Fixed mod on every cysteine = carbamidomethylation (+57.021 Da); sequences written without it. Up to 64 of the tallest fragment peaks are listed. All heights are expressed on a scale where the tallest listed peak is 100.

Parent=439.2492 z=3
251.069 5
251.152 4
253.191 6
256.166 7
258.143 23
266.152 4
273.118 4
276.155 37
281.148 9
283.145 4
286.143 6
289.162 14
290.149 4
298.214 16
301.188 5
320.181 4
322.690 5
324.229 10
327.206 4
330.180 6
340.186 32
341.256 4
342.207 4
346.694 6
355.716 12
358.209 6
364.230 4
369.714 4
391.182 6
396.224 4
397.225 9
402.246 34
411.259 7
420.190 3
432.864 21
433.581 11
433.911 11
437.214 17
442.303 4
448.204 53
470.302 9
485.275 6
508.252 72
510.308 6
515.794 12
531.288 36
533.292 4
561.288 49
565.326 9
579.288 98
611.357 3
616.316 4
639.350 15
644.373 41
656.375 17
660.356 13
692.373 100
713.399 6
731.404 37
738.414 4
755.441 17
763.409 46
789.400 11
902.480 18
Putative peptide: WVKLEVLGDEK, probability 90%
PTMs: none
Formula: C61H98N14O18
Mass error: +5.6 ppm
Backbone bonds with an ion: 9 of 10
Source protein: Thiazole synthase (thiG, Q1D7A6)
Residues: 100-110
Organism: Myxococcus xanthus
Order not fixed by the main ion series: E10-K11
Marked peaks:
* 258.143 = y2-H2O
* 276.155 = y2
* 281.148 = y5++
* 320.181 = b5-NH3++
* 341.256 = int. VKL
* 369.714 = b6-NH3++
* 391.182 = y3
* 397.225 = b3-NH3
* 448.204 = y4
* 510.308 = b4-NH3
* 515.794 = y9++
* 561.288 = y5
* 565.326 = y10++
* 639.350 = b5-NH3
* 656.375 = b5
* 660.356 = y6
* 738.414 = b6-NH3
* 755.441 = b6
* 789.400 = y7
* 902.480 = y8
Looks chimeric with: LALEGAFR/2 at m/z 438.75, with b3 298.214, y5 579.288, y6 692.373, y7 763.409

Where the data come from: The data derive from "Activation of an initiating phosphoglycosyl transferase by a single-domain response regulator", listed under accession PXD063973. Source organism: Myxococcus xanthus DK 1622. Experimental condition: strain: DK1622 background; material: cells. The proteins were cleaved with trypsin. The instrument was Orbitrap Exploris 480, and the fragmentation method was HCD.